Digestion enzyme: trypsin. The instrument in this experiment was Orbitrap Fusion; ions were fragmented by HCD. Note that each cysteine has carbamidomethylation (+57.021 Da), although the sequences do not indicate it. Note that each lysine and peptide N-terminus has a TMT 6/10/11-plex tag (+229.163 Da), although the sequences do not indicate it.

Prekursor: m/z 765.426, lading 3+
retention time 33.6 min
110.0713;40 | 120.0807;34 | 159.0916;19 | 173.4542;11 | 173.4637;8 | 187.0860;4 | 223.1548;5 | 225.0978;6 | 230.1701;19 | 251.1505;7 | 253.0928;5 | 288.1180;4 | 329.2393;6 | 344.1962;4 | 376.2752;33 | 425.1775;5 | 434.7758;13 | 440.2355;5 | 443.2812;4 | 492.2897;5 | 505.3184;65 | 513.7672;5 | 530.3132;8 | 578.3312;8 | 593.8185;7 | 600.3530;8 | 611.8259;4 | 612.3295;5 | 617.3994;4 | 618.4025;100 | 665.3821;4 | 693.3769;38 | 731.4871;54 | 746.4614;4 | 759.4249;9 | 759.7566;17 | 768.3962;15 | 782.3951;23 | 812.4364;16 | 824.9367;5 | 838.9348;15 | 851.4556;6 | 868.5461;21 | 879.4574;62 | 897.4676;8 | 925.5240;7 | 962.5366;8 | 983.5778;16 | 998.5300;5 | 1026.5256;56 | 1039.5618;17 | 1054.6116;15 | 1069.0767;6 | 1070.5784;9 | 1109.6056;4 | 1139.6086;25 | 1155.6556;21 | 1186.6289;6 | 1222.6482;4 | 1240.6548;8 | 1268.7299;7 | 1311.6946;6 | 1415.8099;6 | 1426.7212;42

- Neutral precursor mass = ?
  Subtract 1.00728 from the m/z and multiply the result by 3: 2293.256 Da.

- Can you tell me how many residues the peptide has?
  Length: 15 residues.

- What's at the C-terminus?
  The residue is lysine (K).

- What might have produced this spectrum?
  VNSYWFITADHLIEK, probability 99%

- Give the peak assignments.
    376.28 y(1)
  505.32 y(2)
  618.40 y(3)
  731.49 y(4)
  868.55 y(5)
  434.78 y(5)(2+)
  983.58 y(6)
  492.29 y(6)(2+)
  1054.61 y(7)
  1155.66 y(8)
  578.33 y(8)(2+)
  1268.73 y(9)
  1415.81 y(10)
  329.24 b(1)
  443.28 b(2)
  530.31 b(3)
  693.38 b(4)
  879.46 b(5)
  1026.53 b(6)
  1139.61 b(7)
  1240.65 b(8)
  1311.69 b(9)
  1426.72 b(10)
  782.40 b(11)(2+)
  838.93 b(12)(2+)
  1222.65 b(8)-H2O
  665.38 a(4)
  851.46 a(5)
  998.53 a(6)
  759.42 precursor-H2O(3+)
  223.15 internal HL-CO
  225.10 internal DH-CO
  251.15 internal HL
  253.09 internal DH
  288.12 internal TAD
  425.18 internal TADH
  110.07 imm H
  120.08 imm F
  159.09 imm W
  230.17 whole tag
  759.76 precursor-H2O(3+) iso1

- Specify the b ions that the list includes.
  b1, b2, b3, b4, b5, b6, b7, b8, b9, b10, b11 and b12.

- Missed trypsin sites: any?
  It has none.

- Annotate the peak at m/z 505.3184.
  It is y(2) at m/z 505.3184: the last 2 residues (EK), charge 1+.

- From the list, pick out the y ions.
  y1, y2, y3, y4, y5, y6, y7, y8, y9 and y10.